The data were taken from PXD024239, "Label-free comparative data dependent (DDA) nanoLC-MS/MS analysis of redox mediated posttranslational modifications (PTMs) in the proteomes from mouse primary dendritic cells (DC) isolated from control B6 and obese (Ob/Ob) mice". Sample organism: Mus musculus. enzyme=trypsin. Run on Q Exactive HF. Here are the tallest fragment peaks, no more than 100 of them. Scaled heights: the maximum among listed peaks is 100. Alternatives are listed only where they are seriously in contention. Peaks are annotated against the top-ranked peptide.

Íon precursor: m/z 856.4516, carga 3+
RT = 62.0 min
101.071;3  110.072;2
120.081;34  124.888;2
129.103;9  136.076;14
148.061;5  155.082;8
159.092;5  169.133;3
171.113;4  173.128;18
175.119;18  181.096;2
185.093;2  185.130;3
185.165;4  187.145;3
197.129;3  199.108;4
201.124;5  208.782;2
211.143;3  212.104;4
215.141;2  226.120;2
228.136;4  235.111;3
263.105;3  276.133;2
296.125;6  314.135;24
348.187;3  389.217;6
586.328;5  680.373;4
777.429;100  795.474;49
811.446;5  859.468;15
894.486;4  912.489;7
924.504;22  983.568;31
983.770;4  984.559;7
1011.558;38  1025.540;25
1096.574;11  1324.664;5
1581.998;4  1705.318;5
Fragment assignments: 101.071: immonium Q | 120.081: immonium F | 155.082: int. PG | 169.133: int. VP-CO | 171.113: int. PT-CO | 173.128: a2 | 175.119: y1 | 181.096: int. PT-H2O | 185.093: int. PS | 197.129: int. VP | 199.108: int. PT | 201.124: b2 | 226.120: int. PGA | 263.105: int. DF | 296.125: int. PTD-H2O | 314.135: int. PTD | 389.217: y7^2+ | 586.328: b5 | 680.373: y6 | 777.429: y7 | 811.446: b8 | 894.486: b9-H2O | 912.489: b9 | 924.504: y8 | 983.568: a10 | 1011.558: b10 | 1025.540: y9 | 1096.574: y10
Matches:
- TVTQRPGATVPTDFATFPSSAFLR, strong, 90%
PTMs: none
Chemical formula: C116H179N31O35
Calculated monoisotopic mass: 2566.3180 Da
Matched intensity: 71%
Cleavages seen: 11 of 23
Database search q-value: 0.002
Species: Mus musculus
Stretches of unproven order: T1-V2, T3-R5, P6-A8, P11-F14, S19-L23